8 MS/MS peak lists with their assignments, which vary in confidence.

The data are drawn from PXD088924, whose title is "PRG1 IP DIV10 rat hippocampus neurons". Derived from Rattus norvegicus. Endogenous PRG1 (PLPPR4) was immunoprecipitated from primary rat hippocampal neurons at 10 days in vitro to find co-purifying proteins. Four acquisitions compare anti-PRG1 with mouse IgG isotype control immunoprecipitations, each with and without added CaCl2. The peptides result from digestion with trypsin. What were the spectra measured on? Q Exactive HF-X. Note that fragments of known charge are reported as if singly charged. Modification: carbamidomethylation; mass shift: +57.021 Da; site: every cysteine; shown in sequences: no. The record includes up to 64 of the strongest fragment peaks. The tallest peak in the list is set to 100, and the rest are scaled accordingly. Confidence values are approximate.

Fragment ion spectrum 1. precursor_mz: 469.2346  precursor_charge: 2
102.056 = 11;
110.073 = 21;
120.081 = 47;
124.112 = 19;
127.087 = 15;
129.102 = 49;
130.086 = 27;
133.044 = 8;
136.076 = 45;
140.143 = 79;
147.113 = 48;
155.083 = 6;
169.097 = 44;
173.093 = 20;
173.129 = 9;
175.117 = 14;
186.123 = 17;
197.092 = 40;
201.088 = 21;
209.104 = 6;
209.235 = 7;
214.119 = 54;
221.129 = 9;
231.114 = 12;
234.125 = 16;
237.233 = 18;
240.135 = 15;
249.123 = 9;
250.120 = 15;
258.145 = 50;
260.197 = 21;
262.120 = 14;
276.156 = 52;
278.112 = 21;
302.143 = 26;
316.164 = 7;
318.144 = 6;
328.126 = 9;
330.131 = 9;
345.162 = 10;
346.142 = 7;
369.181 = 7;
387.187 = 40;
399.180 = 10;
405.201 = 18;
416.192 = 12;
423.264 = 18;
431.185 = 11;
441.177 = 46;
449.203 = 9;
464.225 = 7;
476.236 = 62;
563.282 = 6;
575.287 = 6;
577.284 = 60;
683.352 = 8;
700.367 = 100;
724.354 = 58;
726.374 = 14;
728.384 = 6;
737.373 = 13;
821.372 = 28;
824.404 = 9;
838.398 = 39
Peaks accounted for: y1 +K = 147.113; y2 +E = 276.156; y3 +E = 405.201; y4 +A = 476.236; y5 +T = 577.284; y6 +F = 724.354; y7 +N = 838.398; b2 +VN = 214.119; y1-H2O = 129.102; y1-NH3 = 130.086; y2-H2O = 258.145; y3-H2O = 387.187; y7-NH3 = 821.372; b2-NH3 = 197.092; a2 = 186.123; internal TA-H2O = 155.083; internal TA = 173.093; internal AE = 201.088; internal FT-CO = 221.129; internal FT-H2O = 231.114; internal NF-CO = 234.125; internal FT = 249.123; internal NF = 262.120; internal AEE = 330.131; internal FTAE = 449.203; imm. E = 102.056; imm. F = 120.081
Likeliest peptide: VNFTAEEK (0.99)

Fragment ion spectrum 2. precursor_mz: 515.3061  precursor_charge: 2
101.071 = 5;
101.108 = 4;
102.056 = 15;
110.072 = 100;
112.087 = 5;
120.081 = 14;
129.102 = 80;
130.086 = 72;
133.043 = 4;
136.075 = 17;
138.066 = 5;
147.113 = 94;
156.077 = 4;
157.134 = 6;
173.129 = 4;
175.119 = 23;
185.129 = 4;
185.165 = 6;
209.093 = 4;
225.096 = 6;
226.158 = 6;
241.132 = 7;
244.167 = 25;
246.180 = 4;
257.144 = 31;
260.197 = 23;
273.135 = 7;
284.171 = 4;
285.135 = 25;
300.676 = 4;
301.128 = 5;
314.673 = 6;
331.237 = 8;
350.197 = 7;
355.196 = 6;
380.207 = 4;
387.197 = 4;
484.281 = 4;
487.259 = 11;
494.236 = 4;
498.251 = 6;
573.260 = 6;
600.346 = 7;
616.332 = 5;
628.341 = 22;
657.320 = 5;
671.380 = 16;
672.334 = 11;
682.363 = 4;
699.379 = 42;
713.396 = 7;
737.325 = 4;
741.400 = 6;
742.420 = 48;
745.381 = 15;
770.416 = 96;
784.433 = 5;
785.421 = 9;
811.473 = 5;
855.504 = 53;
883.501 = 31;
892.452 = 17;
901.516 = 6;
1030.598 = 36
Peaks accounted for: y1 +K = 147.113; y2 +L = 260.197; y3 +A = 331.237; b3 +TRE = 387.197; b5 +QL = 628.341; b5^2+ = 314.673; b6 +A = 699.379; b6^2+ = 350.197; b7 +A = 770.416; b8 +L = 883.501; y1-H2O = 129.102; y1-NH3 = 130.086; b2-NH3 = 241.132; a5 = 600.346; a6 = 671.380; a7 = 742.420; a8 = 855.504; imm. Q = 101.071; imm. K = 101.108; imm. E = 102.056; imm. R-NH3 = 112.087
Likeliest peptide: TREQLAALK (0.98)

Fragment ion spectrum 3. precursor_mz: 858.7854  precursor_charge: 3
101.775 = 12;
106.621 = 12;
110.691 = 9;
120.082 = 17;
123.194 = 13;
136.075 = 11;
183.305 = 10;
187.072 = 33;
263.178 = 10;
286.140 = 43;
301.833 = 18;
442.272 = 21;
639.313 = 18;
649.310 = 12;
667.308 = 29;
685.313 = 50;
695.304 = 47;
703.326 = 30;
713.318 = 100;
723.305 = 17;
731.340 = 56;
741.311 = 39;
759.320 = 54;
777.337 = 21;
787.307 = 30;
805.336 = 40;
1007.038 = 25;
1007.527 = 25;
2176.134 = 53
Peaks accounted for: y17^2+ = 1007.038; y18 +Y = 2176.134; b2 +DA = 187.072; b3 +V = 286.140; imm. F = 120.082; imm. Y = 136.075
Likeliest peptide: DAVIYPILVEFTREVEEEPGLR (0.60)

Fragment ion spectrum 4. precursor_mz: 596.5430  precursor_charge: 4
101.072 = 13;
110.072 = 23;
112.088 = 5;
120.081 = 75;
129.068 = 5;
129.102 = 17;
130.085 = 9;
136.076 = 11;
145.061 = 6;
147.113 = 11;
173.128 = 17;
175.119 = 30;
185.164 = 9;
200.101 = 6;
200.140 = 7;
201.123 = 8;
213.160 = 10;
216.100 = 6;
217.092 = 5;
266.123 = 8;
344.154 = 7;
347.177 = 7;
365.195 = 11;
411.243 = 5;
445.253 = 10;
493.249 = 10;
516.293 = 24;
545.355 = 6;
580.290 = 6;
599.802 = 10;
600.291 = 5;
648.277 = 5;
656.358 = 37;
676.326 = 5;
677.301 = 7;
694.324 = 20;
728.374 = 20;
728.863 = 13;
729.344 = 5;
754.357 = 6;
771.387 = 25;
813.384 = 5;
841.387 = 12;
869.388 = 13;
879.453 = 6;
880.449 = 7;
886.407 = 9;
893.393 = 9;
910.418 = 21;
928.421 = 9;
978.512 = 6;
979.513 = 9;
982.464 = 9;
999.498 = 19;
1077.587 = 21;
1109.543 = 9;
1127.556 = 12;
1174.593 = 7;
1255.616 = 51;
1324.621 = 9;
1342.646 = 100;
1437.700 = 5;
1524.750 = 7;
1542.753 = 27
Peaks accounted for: y1 +R = 175.119; y5 = 656.358; y6 +D = 771.387; y7 +D = 886.407; y8 +I = 999.498; y9 +Q = 1127.556; y10^2+ +A = 599.802; y11 +G = 1255.616; y12 +S = 1342.646; y13^2+ +L = 728.374; y14 +S = 1542.753; b3 +NLH = 365.195; b4 +Q = 493.249; b5 +S = 580.290; b6 +N = 694.324; b7 +F = 841.387; b8 +S = 928.421; y3-NH3 = 411.243; y6-NH3 = 754.357; y7-NH3 = 869.388; y8-NH3 = 982.464; y9-H2O = 1109.543; y12-H2O = 1324.621; y13-H2O = 1437.700; y14-H2O = 1524.750; b3-H2O = 347.177; b6-H2O = 676.326; b6-NH3 = 677.301; b8-H2O = 910.418; a2 = 200.140; internal SG = 145.061; internal SL-CO = 173.128; internal AQ = 200.101; internal SL = 201.123; internal HQ = 266.123; internal SGAQ = 344.154; imm. Q = 101.072; imm. H = 110.072; imm. R-NH3 = 112.088; imm. F = 120.081
Likeliest peptide: NLHQSNFSLSGAQIDDNNPRR (0.99)

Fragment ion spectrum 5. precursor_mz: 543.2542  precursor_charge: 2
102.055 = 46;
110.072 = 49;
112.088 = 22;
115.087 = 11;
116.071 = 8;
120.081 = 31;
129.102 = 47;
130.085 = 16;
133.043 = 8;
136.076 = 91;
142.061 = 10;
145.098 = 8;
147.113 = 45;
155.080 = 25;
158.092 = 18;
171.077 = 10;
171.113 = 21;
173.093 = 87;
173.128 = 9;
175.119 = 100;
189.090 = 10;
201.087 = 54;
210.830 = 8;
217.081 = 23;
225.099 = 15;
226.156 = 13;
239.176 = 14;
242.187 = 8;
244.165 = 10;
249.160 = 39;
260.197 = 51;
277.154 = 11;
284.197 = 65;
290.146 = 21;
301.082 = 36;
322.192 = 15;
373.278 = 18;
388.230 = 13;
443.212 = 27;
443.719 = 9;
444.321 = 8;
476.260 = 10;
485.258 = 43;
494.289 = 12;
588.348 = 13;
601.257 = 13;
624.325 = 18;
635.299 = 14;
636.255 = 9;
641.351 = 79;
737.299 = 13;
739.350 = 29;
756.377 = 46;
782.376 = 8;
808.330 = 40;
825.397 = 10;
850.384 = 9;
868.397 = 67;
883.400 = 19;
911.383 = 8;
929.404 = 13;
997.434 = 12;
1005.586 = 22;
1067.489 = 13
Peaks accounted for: y1 +R = 175.119; y2 +F = 322.192; y3 +Y = 485.258; y4 +R = 641.351; y5 +D = 756.377; y6^2+ +E = 443.212; b2 +AE = 201.087; b5 +EDR = 601.257; b7 +YF = 911.383; y1-NH3 = 158.092; y4-NH3 = 624.325; y5-NH3 = 739.350; y6-NH3 = 868.397; y7-NH3 = 997.434; a2 = 173.093; a7 = 883.400; imm. E = 102.055; imm. R-NH3 = 112.088; imm. F = 120.081; imm. Y = 136.076
Likeliest peptide: AEEDRYFR (0.99)

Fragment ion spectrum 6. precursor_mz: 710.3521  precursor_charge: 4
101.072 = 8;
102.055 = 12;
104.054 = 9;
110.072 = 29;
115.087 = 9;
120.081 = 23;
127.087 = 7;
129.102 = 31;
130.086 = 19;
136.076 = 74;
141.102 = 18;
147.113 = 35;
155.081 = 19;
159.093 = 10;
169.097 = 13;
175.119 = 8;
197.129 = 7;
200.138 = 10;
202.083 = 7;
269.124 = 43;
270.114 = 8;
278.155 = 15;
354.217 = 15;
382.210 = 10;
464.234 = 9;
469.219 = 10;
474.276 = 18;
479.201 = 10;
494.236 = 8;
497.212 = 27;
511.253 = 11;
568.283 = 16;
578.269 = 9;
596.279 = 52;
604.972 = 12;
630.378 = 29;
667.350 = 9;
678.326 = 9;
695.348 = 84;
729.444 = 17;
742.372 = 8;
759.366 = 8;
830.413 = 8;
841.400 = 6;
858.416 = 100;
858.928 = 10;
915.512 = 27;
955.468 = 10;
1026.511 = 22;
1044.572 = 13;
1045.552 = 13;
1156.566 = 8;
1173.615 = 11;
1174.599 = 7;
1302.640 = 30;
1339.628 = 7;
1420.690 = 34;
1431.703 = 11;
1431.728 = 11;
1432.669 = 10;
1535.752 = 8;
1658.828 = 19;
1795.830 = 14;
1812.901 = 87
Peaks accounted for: y1 +K = 147.113; y2 +M = 278.155; y4 +PV = 474.276; y5 +R = 630.378; y6 +V = 729.444; y8 +EW = 1044.572; y9 +E = 1173.615; y10 +E = 1302.640; y11 +E = 1431.703; y13 +NL = 1658.828; y15 +PG = 1812.901; y15^3+ = 604.972; b2 +SN = 202.083; b5 +ASH = 497.212; b6 +V = 596.279; b7 +V = 695.348; b8 +Y = 858.416; b9 +P = 955.468; b10 +A = 1026.511; y1-H2O = 129.102; y1-NH3 = 130.086; b5-H2O = 479.201; b6-H2O = 578.269; b7-NH3 = 678.326; a5 = 469.219; a6 = 568.283; a7 = 667.350; a8 = 830.413; internal PG-CO = 127.087; internal PA-CO = 141.102; internal PG = 155.081; internal PA = 169.097; internal PV = 197.129; internal PGN = 269.124; internal PGNL = 382.210; internal PGNLE = 511.253; imm. E = 102.055; imm. M = 104.054; imm. H = 110.072; imm. Y = 136.076; imm. W = 159.093
Likeliest peptide: SNASHVVYPAPGNLEEEEWVRPVMK (0.99)

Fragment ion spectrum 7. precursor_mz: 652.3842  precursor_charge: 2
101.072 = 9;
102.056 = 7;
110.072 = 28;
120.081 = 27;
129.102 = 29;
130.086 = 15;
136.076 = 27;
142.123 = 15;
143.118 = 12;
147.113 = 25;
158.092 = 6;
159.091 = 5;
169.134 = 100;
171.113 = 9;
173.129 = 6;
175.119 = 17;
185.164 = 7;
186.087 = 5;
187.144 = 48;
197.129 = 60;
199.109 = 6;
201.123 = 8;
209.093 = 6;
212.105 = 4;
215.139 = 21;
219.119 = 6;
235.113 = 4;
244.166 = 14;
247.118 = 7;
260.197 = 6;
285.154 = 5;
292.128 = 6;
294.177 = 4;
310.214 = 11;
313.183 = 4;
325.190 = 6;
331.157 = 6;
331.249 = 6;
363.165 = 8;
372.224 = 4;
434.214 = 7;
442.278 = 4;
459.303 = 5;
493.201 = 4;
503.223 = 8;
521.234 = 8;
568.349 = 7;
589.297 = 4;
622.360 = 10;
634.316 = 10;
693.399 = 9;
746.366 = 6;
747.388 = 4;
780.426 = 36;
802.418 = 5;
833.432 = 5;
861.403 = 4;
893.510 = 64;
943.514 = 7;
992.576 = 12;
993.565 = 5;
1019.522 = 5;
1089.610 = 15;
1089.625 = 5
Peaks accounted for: y1 +K = 147.113; y2 +L = 260.197; y5 +YQA = 622.360; y6 +A = 693.399; y7 +S = 780.426; y8 +L = 893.510; y9 +V = 992.576; y10 +P = 1089.625; b2 +IT = 215.139; y1-H2O = 129.102; y1-NH3 = 130.086; b2-H2O = 197.129; b3-H2O = 294.177; a2 = 187.144; internal TP-CO = 171.113; internal LS-CO = 173.129; internal TP = 199.109; internal LS = 201.123; internal YQ = 292.128; internal PVL = 310.214; internal AYQ = 363.165; imm. Q = 101.072; imm. Y = 136.076
Likeliest peptide: ITPVLSAYQALK (0.99)

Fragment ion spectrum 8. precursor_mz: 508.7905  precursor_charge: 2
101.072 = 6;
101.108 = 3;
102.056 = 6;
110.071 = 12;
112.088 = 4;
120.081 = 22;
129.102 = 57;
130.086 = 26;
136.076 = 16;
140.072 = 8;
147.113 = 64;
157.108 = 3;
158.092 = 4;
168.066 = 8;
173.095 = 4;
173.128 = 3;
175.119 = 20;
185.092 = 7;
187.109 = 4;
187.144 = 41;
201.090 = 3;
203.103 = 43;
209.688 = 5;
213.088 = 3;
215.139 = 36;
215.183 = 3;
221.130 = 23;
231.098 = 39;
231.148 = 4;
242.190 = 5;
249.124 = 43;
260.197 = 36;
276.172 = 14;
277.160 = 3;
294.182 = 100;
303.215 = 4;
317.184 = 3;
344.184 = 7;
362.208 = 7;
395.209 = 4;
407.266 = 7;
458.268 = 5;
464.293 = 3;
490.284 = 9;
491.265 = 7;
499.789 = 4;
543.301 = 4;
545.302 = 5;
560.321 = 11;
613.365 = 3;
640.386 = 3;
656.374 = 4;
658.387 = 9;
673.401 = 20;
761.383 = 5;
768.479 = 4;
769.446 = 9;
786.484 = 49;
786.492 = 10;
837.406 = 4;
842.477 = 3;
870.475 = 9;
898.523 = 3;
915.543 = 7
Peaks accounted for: y1 +K = 147.113; y4 +RQE = 560.321; y5 +I = 673.401; y6 +L = 786.484; y7 +E = 915.543; y7^2+ = 458.268; b2 +TE = 231.098; b3 +L = 344.184; b5 +IR = 613.365; b7 +QE = 870.475; y1-H2O = 129.102; y1-NH3 = 130.086; y5-NH3 = 656.374; y6-H2O = 768.479; y6-NH3 = 769.446; b2-H2O = 213.088; b6-H2O^2+ = 362.208; a2 = 203.103; a7 = 842.477; p-H2O^2+ = 499.789; imm. Q = 101.072; imm. K = 101.108; imm. E = 102.056; imm. R-NH3 = 112.088
Likeliest peptide: TELIRQEK (0.99)